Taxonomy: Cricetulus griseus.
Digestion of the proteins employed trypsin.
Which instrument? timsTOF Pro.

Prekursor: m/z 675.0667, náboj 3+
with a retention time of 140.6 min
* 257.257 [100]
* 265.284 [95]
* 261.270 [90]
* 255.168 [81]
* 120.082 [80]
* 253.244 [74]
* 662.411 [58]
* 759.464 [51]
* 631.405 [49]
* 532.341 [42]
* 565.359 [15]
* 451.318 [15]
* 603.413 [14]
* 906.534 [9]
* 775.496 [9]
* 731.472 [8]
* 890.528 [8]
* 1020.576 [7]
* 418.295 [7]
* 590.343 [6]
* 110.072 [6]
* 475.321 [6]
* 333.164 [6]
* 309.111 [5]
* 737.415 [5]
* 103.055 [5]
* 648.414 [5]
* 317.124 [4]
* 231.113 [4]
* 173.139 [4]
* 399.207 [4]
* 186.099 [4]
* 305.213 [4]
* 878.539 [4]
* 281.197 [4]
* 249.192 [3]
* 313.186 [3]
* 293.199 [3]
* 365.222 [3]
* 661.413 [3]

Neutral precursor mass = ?
2022.178 Da, the result of (m/z minus 1.00728) times 3.

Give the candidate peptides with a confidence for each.
#1 [+304.2071]-LGGVQFNIDLPNK[+304.2071], 99%

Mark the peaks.
120.082 -> imm F | 305.213 -> cleaved tag | 418.295 -> b1 | 451.318 -> y1 | 475.321 -> b2 | 532.341 -> b3 | 565.359 -> y2 | 603.413 -> a4 | 631.405 -> b4 | 662.411 -> y3 | 731.472 -> a5 | 737.415 -> y10-H2O^2 | 759.464 -> b5 | 775.496 -> y4 | 878.539 -> a6 | 890.528 -> y5 | 906.534 -> b6 | 1020.576 -> b7